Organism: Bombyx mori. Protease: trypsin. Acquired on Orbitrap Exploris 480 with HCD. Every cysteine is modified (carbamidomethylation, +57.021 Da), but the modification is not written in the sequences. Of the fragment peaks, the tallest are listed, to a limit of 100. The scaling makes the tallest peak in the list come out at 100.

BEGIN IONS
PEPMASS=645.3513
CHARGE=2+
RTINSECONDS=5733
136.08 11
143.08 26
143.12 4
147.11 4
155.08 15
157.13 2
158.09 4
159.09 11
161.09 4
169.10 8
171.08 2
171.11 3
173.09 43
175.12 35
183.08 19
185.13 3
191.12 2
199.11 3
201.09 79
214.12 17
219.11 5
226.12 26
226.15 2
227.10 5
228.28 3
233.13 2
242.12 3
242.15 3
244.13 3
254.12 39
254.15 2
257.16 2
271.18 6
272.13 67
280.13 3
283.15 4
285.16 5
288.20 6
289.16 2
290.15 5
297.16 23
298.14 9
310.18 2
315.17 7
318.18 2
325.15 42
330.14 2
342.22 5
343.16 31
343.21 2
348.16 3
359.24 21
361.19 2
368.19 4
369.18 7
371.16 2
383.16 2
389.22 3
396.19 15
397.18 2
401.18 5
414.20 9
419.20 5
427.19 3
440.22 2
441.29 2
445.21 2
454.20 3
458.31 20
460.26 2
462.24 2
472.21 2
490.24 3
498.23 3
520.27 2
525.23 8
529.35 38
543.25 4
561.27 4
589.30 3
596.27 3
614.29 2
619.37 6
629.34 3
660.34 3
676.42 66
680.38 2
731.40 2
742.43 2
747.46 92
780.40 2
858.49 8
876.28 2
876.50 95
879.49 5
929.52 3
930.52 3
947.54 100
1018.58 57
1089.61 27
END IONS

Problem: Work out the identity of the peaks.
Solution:
143.08 → int(AA)
143.12 → int(AV-CO)
157.13 → int(AL-CO)
158.09 → y1-NH3
171.11 → int(AV)
173.09 → a2
175.12 → y1
183.08 → b2-H2O
185.13 → int(AL)
191.12 → int(AF-CO)
201.09 → b2
214.12 → int(AAA)
219.11 → int(AF)
242.15 → int(AVA)
244.13 → a3
254.12 → b3-H2O
271.18 → y2-NH3
272.13 → b3
285.16 → int(AAAA)
288.20 → y2
290.15 → int(AFA)
315.17 → a4
318.18 → int(FAV)
325.15 → b4-H2O
342.22 → y3-NH3
343.16 → b4
348.16 → int(EAF)
359.24 → y3
389.22 → int(AFAV)
396.19 → b5-H2O
414.20 → b5
419.20 → int(AEAF)
441.29 → y4-NH3
458.31 → y4
525.23 → b6-H2O
529.35 → y5
543.25 → b6
596.27 → b7-H2O
676.42 → y6
747.46 → y7
858.49 → y8-H2O
876.50 → y8
947.54 → y9
1018.58 → y10
1089.61 → y11

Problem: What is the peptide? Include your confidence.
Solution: EAAAAEAFAVALR [99%]
Probable second peptide in the scan: FRVEPLHPDQDQTLVHYSVWPYSASQK (5+, m/z 646.33): y1 147.11, y5 520.27, b5 629.34, b6 742.43, y7 780.40, b7 879.49